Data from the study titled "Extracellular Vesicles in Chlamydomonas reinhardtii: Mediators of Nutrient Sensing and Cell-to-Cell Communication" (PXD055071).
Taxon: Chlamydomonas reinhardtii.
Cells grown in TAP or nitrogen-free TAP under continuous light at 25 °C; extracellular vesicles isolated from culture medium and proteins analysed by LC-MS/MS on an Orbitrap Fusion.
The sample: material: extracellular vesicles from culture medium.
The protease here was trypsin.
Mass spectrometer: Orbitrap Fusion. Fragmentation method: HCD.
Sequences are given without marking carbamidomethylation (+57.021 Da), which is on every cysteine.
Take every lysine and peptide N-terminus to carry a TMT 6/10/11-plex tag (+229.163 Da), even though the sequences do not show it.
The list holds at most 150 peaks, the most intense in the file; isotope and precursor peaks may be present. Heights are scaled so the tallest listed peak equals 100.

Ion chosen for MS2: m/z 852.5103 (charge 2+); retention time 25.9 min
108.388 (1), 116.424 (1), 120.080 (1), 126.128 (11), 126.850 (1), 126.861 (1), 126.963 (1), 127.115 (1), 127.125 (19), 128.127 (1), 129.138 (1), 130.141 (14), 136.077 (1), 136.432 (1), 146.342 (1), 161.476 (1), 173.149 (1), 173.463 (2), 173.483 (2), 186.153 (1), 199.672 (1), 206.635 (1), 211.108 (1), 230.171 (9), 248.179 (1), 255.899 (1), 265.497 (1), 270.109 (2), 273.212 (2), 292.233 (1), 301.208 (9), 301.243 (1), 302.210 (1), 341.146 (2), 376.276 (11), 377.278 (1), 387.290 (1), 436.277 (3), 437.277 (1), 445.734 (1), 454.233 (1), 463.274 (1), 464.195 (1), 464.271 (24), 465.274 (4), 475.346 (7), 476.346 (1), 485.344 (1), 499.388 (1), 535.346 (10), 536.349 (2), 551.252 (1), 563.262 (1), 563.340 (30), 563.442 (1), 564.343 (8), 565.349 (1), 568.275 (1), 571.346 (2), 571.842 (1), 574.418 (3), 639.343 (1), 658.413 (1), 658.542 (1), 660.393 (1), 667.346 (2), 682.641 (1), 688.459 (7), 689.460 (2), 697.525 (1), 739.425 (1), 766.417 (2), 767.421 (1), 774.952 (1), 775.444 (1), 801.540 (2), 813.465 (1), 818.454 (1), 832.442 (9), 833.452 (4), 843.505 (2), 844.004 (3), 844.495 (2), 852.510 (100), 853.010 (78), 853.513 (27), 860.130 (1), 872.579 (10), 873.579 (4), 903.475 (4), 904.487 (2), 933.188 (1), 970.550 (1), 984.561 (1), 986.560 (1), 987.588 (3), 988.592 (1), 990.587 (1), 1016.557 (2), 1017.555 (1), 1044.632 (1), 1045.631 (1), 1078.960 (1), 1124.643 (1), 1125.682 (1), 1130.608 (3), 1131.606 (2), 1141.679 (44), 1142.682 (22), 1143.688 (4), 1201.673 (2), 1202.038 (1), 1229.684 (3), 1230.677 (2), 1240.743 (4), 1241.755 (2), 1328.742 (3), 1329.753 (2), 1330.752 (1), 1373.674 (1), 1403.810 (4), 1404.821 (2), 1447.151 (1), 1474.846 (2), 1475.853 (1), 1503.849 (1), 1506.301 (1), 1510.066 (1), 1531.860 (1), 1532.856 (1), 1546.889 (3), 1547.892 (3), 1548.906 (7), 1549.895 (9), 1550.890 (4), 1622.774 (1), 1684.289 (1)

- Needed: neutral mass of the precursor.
  1703.006 Da [(m/z − 1.00728) × 2].

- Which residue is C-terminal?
  K (lysine).

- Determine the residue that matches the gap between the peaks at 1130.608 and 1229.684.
  For a gap of 99.076, the match is valine (V), with residue mass 99.068.

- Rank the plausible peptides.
  AYVPGDAINVVK, almost certain

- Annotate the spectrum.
    126.128 reporter
  127.125 reporter
  128.127 reporter
  129.138 reporter
  130.141 reporter
  136.077 imm(Y)
  230.171 intact tag
  270.109 int(PGD)
  273.212 a1
  301.208 b1
  302.210 b1 13C
  341.146 int(PGDA)
  376.276 y1
  377.278 y1 13C
  436.277 a2
  437.277 a2 13C
  454.233 int(PGDAI)
  464.271 b2
  465.274 b2 13C
  475.346 y2
  476.346 y2 13C
  535.346 a3
  536.349 a3 13C
  563.340 b3
  564.343 b3 13C
  565.349 b3 13C2
  568.275 int(PGDAIN)
  571.346 y9^2
  574.418 y3
  660.393 b4
  688.459 y4
  689.460 y4 13C
  801.540 y5
  832.442 b6
  833.452 b6 13C
  843.505 p-H2O^2
  844.004 p-NH3^2
  852.510 p^2
  853.010 p^2 13C
  853.513 p^2 13C2
  872.579 y6
  873.579 y6 13C
  903.475 b7
  904.487 b7 13C
  1016.557 b8
  1017.555 b8 13C
  1044.632 y8
  1045.631 y8 13C
  1124.643 y9-NH3
  1130.608 b9
  1131.606 b9 13C
  1141.679 y9
  1142.682 y9 13C
  1143.688 y9 13C2
  1201.673 a10
  1229.684 b10
  1230.677 b10 13C
  1240.743 y10
  1241.755 y10 13C
  1328.742 b11
  1329.753 b11 13C
  1330.752 b11 13C2
  1403.810 y11
  1404.821 y11 13C

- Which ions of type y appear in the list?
  y1, y2, y3, y4, y5, y6, y8, y9, y10 and y11.

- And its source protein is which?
  Uncharacterized protein (CHLRE_09g392867v5, A0A2K3DCH9), residues 3508 to 3519; number of other genes with the same peptide: 1.

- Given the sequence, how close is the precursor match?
  Calculated m/z 852.5085 implies an error of +2.2 ppm.

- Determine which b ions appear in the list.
  b1, b2, b3, b4, b6, b7, b8, b9, b10 and b11.